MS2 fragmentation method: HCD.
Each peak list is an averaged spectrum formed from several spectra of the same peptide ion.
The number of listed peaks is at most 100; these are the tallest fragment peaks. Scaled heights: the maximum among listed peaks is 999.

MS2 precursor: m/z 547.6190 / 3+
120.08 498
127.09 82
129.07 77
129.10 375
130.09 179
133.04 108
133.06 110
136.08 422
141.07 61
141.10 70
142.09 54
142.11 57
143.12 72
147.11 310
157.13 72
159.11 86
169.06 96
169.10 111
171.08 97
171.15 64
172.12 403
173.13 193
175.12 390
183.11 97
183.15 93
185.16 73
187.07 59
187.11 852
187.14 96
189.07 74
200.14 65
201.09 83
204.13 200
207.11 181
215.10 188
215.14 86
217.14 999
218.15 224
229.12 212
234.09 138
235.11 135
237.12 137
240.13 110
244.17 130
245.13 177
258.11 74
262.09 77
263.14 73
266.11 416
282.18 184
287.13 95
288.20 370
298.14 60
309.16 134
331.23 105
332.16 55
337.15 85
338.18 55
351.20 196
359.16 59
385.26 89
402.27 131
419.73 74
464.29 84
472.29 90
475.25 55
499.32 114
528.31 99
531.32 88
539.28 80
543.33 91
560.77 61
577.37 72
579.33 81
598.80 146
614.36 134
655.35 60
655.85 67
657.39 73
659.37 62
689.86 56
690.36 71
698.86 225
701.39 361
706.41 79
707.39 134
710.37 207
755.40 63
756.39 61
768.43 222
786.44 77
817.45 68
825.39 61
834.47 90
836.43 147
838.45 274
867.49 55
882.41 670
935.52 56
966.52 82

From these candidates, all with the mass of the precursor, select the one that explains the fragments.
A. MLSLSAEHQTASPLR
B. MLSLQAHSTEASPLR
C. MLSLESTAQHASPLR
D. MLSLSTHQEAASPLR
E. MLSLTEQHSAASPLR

Choice E (MLSLTEQHSAASPLR).

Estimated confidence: 0.99
Peak assignments: 175.12 -> y1, 217.14 -> a2, 245.13 -> b2, 288.20 -> y2, 332.16 -> b3, 351.20 -> y7 2+, 359.16 -> internal TEQ, 385.26 -> y3, 419.73 -> y8 2+, 472.29 -> y4, 475.25 -> y9-NH3 2+, 539.28 -> y10-H2O 2+, 543.33 -> y5, 598.80 -> y11 2+, 614.36 -> y6, 655.35 -> y12 2+, 655.85 -> y12 2+ isotope, 689.86 -> y13-H2O 2+, 690.36 -> y13-H2O 2+ isotope, 698.86 -> y13 2+, 701.39 -> y7, 755.40 -> y14 2+, 838.45 -> y8, 966.52 -> y9